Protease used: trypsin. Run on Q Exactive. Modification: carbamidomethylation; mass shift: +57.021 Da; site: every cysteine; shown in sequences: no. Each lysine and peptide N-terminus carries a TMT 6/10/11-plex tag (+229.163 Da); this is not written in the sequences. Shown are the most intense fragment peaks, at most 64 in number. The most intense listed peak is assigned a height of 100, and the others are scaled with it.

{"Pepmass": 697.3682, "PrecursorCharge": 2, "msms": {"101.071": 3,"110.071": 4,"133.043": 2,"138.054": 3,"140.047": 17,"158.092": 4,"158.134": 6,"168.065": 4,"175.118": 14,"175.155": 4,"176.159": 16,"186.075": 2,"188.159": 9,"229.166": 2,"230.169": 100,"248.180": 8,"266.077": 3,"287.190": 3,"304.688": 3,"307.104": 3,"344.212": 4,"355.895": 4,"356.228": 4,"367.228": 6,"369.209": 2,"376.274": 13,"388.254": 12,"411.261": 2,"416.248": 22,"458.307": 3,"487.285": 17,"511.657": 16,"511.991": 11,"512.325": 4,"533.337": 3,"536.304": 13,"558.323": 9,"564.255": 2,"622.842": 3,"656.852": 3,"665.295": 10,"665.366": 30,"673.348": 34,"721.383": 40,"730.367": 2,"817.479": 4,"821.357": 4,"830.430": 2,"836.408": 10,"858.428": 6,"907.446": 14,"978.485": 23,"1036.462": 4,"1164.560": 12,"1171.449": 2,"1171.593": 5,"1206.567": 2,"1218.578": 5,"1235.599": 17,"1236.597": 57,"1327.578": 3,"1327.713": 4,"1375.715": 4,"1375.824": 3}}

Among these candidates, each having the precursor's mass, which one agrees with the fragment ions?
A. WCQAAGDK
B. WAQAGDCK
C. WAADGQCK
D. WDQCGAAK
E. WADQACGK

WAADGQCK, labeled C.

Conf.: 99%
Fragment matches:
230.169  intact tag
721.383  y4
673.348  b4
978.485  y7
416.248  b1
487.285  b2
907.446  y6
536.304  y2
376.274  y1
388.254  a1
836.408  y5
558.323  b3
858.428  b6
101.071  imm(Q)
730.367  b5
830.430  a6
133.043  imm(C(cam))